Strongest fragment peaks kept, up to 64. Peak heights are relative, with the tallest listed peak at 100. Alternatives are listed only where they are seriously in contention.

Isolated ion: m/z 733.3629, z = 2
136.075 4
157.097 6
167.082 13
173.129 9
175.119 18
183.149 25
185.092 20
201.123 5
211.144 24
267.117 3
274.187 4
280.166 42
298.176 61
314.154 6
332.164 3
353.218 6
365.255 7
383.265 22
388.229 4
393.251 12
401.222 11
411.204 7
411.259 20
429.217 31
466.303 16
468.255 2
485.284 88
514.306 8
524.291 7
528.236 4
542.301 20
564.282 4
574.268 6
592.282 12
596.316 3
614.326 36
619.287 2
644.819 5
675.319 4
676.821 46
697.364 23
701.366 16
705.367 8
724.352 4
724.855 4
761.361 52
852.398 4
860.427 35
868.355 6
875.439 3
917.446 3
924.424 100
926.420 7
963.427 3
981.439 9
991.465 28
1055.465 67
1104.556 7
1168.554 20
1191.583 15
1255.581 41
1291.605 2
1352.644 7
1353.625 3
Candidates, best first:
1) IPSLMYM(ox)EPNVR (99%)
Molecular formula: C64H104N16O19S2
Monoisotopic mass: 1464.7105 Da
Precursor error: +0.5 ppm
Protein: Hydroperoxide isomerase ALOXE3 (ALOXE3, Q9BYJ1)
Position in protein: 200-211
Taxon: Homo sapiens
Peak identities: y1 175.12 | y2 274.19 | y3 388.23 | y4 485.28 | y5 614.33 | y6 761.36 | y7 924.42 | y8 1055.47 | y8 2+ 528.24 | y9 1168.55 | y10 1255.58 | y11 1352.64 | y11 2+ 676.82 | b2 211.14 | b3 298.18 | b4 411.26 | b5 542.30 | b6 705.37 | b7 852.40 | b8 981.44 | b11 1291.61 | y4-NH3 468.26 | y5-H2O 596.32 | y6-CH4SO 697.36 | y7-CH4SO 860.43 | y8-CH4SO 991.47 | y9-CH4SO 1104.56 | y10-CH4SO 1191.58 | y10-H2O 2+ 619.29 | y11-CH4SO 2+ 644.82 | b3-H2O 280.17 | b4-H2O 393.25 | b5-H2O 524.29 | b8-CH4SO 917.45 | b8-H2O 963.43 | a2 183.15 | a4 383.27 | a5 514.31 | parent-CH4SO 2+ 701.37 | parent-H2O 2+ 724.35 | parent-NH3 2+ 724.86 | internal PS-CO 157.10 | internal PS-H2O 167.08 | internal SL-CO 173.13 | internal PS 185.09 | internal SL 201.12 | internal SLM-H2O 314.15 | internal SLM 332.16 | internal PSLM 429.22 | internal PSLMY 592.28 | imm(Y) 136.08

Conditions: The sample comes from Homo sapiens. The experiment used HCD for fragmentation.